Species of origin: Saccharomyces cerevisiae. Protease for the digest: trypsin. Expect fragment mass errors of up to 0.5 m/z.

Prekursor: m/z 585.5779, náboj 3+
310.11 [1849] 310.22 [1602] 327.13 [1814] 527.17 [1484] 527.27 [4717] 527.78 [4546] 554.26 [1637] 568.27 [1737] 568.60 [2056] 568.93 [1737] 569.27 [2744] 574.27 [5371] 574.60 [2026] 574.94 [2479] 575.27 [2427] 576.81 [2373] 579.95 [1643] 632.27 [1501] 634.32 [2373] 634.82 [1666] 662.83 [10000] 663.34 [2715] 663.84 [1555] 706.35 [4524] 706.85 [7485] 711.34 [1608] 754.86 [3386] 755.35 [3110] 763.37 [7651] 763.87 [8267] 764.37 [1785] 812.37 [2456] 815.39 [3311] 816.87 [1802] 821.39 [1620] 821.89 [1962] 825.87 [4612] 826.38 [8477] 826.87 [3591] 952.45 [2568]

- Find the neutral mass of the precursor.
  1753.712 Da, from (m/z − 1.00728) × 3.

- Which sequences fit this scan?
  NDNSGDVTHDNEFYK
Conf.: near certain
Next best: none

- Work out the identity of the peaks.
  - 662.83: y11^2+
- 763.37: y13^2+
- 527.27: y8^2+
- 706.35: y12^2+
- 815.39: y6
- 569.27: y4-NH3
- 952.45: y7
- 634.32: y10^2+
- 310.11: y2
- 327.13: b3-NH3
- 579.95: p-H2O^3+

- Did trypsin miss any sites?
  No, none.

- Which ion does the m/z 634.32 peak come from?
  Identity of m/z 634.32: y10^2+ - the last 10 residues (DVTHDNEFYK), charge 2+.